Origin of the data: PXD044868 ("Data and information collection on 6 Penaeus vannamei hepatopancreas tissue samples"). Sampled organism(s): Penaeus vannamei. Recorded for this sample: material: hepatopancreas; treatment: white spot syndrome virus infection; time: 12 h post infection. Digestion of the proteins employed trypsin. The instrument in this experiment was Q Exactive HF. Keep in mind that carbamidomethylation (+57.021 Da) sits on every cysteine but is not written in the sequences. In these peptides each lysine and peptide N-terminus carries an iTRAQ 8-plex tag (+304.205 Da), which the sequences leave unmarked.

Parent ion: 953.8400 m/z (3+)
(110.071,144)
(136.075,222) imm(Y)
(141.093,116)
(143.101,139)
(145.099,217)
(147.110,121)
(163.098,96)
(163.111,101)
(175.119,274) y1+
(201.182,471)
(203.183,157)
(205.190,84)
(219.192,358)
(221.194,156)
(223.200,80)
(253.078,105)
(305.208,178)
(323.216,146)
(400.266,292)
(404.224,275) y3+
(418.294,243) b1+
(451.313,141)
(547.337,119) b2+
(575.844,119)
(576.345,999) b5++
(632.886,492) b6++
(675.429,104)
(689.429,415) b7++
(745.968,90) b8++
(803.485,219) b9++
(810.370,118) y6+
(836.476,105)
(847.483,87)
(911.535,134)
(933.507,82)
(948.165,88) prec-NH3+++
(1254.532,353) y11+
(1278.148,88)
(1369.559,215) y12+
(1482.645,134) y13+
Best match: LEKGDIIIDGGNSEYQDTQR (prob. 0.99)
PTMs: only the fixed ones; Elemental formula: C108[13C]14H199N33[15N]2O43; Precursor mass error: +3.9 ppm; Matched intensity: 53%; Backbone bonds with an ion: 10 of 19; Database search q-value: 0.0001; Taxon: Penaeus vannamei; Observed mass: 2858.498 Da; Stretches of unproven order: K3-D5, G10-E14, Y15-D17, T18-Q19